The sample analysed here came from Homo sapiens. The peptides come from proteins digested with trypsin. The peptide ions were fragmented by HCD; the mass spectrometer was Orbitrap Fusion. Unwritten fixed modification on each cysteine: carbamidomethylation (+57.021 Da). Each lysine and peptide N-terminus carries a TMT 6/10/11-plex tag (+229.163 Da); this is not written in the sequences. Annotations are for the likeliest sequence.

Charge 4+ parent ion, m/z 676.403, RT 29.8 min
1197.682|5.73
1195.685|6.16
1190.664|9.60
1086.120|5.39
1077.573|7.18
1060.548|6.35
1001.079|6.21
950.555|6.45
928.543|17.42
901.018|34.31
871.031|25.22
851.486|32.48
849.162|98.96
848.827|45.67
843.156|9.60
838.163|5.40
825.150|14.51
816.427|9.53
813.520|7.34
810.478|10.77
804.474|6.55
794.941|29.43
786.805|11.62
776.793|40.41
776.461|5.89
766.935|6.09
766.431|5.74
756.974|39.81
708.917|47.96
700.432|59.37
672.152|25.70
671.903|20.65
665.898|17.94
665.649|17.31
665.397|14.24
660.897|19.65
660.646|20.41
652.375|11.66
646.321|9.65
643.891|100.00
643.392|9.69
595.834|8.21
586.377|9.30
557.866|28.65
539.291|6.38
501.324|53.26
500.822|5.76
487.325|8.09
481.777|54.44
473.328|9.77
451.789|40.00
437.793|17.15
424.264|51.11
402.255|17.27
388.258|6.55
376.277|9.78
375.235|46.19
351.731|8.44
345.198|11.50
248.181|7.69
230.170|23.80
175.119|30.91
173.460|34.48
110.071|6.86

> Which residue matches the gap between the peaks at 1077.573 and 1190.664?
The step is 113.091; leucine or isoleucine (L/I) has residue mass 113.084 and matches it.

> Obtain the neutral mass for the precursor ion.
It is 2701.583 Da, since (m/z − 1.00728) × 4 gives that value.

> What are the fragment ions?
175.119 is y1 +R | 375.235 is y3 +TV | 424.264 is y5++ +KD | 481.777 is y6++ +D | 1077.573 is y7 +D | 539.291 is y7++ | 1190.664 is y8 +I | 595.834 is y8++ | 652.375 is y9++ +L | 708.917 is y10++ +L | 766.431 is y11++ +D | 794.941 is y12++ +G | 851.486 is y13++ +L | 901.018 is y14++ +V | 950.555 is y15++ +V | 1001.079 is y16++ +T | 786.805 is y17+++ +K | 345.198 is b1 +D | 351.731 is b2++ +K | 402.255 is b3++ +T | 451.789 is b4++ +V | 501.324 is b5++ +V | 557.866 is b6++ +L | 586.377 is b7++ +G | 643.891 is b8++ +D | 700.432 is b9++ +L | 756.974 is b10++ +L | 813.520 is b11++ +I | 871.031 is b12++ +D | 928.543 is b13++ +D | 776.793 is b15+++ +KD | 810.478 is b16+++ +T | 1060.548 is y7-NH3 | 671.903 is precursor-H2O++++ | 672.152 is precursor-NH3++++ | 230.170 is intact tag | 766.935 is y11++ isotope

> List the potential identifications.
DKTVVLGDLLIDDKDTVR
How sure: very high, 99%

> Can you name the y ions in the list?
y1, y3, y5, y6, y7, y8, y9, y10, y11, y12, y13, y14, y15, y16 and y17.

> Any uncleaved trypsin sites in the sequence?
Uncut after K2 and K14; total 2.